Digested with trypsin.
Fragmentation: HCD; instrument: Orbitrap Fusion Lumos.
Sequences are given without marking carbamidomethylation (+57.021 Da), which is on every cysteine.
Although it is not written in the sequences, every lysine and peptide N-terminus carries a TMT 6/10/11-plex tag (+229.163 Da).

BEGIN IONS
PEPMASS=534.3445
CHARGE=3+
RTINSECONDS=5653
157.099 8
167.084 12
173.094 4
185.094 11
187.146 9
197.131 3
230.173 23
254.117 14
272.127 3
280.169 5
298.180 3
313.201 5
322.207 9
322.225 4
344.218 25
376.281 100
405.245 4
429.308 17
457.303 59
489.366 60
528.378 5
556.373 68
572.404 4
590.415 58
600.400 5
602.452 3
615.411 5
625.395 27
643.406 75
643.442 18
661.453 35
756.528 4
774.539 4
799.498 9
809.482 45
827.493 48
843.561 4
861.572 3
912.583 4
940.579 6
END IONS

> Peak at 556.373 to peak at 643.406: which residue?
Peak-to-peak difference 87.033; matches serine (S), residue mass 87.032.

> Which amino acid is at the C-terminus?
Lysine, K.

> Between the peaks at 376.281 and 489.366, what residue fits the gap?
The gap equals 113.085 and corresponds to leucine or isoleucine (L/I), which has a residue mass of 113.084.

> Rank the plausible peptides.
1. NIVSPSLATLK [secure, 99%]

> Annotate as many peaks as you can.
157.099 (internal-SP-CO); 167.084 (internal-SP-H2O); 173.094 (internal-AT); 185.094 (internal-SP); 230.173 (tag ion); 254.117 (internal-SPS-H2O); 272.127 (internal-SPS); 280.169 (internal-PSL-H2O); 298.180 (internal-PSL); 322.225 (y4-H2O^2); 344.218 (b1); 376.281 (y1); 429.308 (a2); 457.303 (b2); 489.366 (y2); 528.378 (a3); 556.373 (b3); 572.404 (y3-H2O); 590.415 (y3); 615.411 (a4); 625.395 (b4-H2O); 643.406 (b4); 643.442 (y4-H2O); 661.453 (y4); 756.528 (y5-H2O); 774.539 (y5); 799.498 (a6); 809.482 (b6-H2O); 827.493 (b6); 843.561 (y6-H2O); 861.572 (y6); 912.583 (a7); 940.579 (b7)

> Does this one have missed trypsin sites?
Zero missed sites.

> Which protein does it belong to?
Transcriptional regulator, XRE family (Dhaf_1034, B8FZM0), residues 39 to 49.

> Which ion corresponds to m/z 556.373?
You are looking at b3 at m/z 556.373, which corresponds to the first 3 residues (NIV), charge 1+.